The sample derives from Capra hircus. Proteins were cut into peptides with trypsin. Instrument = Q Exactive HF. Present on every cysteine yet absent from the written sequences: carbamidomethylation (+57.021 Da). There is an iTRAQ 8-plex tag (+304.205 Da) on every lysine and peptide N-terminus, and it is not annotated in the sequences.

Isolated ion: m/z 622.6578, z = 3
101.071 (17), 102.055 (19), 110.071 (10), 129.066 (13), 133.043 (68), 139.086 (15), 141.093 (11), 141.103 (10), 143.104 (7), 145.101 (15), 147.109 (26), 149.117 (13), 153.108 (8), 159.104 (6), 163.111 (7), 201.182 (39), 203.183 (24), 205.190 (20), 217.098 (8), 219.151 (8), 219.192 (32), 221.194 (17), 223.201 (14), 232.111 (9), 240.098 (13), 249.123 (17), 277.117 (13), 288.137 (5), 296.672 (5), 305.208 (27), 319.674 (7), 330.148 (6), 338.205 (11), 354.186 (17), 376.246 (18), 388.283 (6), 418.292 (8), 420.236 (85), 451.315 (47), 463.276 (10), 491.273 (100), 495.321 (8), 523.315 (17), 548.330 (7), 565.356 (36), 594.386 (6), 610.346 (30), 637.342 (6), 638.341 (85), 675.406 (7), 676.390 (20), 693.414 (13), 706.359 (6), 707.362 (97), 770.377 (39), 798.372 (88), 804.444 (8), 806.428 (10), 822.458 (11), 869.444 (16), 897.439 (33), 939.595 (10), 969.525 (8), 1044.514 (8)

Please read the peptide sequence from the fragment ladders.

Charge 3+ and m/z 622.6578 put the neutral mass of the precursor at 1864.952 Da.

With water plus a proton (19.018) as the starting point, the y ladder from the C-terminus reads:
y1 451.315: +432.297 = K(+304.21)
y2 565.356: +114.041 = N
y3 693.414: +128.058 = Q
y4 822.458: +129.044 = E
y5 969.525: +147.067 = F
Mass difference, last y ion to MH+: 896.43 = a gap, not read here

b ladder as read from the N-terminus, with a proton (1.007) as the base:
b1 420.236: +419.229 = D with the terminal +304.21
b2 491.273: +71.037 = A
b3 638.341: +147.068 = F
b4 798.372: +160.031 = C(+57.02)
b5 897.439: +99.067 = V
b6 1044.514: +147.075 = F

The peptide DAFCVFEQNK is the match, with a theoretical mass of 1864.960 Da.

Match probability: 0.99
Identified fragments:
* 101.07 = imm Q
* 102.06 = imm E
* 133.04 = imm C(cam)
* 249.12 = internal-FE-CO
* 277.12 = internal-FE
* 305.21 = intact tag
* 420.24 = b1
* 451.32 = y1
* 463.28 = a2
* 491.27 = b2
* 548.33 = y2-NH3
* 565.36 = y2
* 610.35 = a3
* 638.34 = b3
* 675.41 = y3-H2O
* 676.39 = y3-NH3
* 693.41 = y3
* 770.38 = a4
* 798.37 = b4
* 804.44 = y4-H2O
* 822.46 = y4
* 869.44 = a5
* 897.44 = b5
* 969.53 = y5
* 1044.51 = b6